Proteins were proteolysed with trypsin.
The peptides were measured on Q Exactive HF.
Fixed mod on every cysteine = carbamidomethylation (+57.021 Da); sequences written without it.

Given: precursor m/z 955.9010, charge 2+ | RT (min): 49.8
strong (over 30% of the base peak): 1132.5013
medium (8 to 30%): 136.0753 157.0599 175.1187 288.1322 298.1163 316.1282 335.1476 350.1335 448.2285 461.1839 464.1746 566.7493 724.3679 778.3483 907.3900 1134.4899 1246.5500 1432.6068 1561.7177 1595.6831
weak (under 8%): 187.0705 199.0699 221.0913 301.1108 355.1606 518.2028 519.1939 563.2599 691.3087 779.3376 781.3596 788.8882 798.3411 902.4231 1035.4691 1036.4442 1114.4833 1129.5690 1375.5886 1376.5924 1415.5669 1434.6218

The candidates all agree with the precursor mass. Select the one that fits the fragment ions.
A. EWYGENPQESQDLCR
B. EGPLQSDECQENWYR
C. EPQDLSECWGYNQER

Select A (EWYGENPQESQDLCR).

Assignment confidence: high
Labelled peaks: 136.0753 Imm-Y, 175.1187 y1, 187.0705 GE internal, 221.0913 YG internal, 288.1322 a2, 298.1163 b2-H2O, 301.1108 GEN internal, 316.1282 b2, 335.1476 y2, 350.1335 YGE internal, 355.1606 PQE internal, 448.2285 y3, 461.1839 b3-H2O, 464.1746 YGEN internal, 518.2028 b4-H2O, 563.2599 y4, 566.7493 y9 2+, 691.3087 y5, 778.3483 y6, 798.3411 y13 2+, 907.3900 y7, 1114.4833 y9-H2O, 1132.5013 y9, 1246.5500 y10, 1375.5886 y11, 1376.5924 y11 iso1, 1415.5669 y12-NH3, 1432.6068 y12, 1595.6831 y13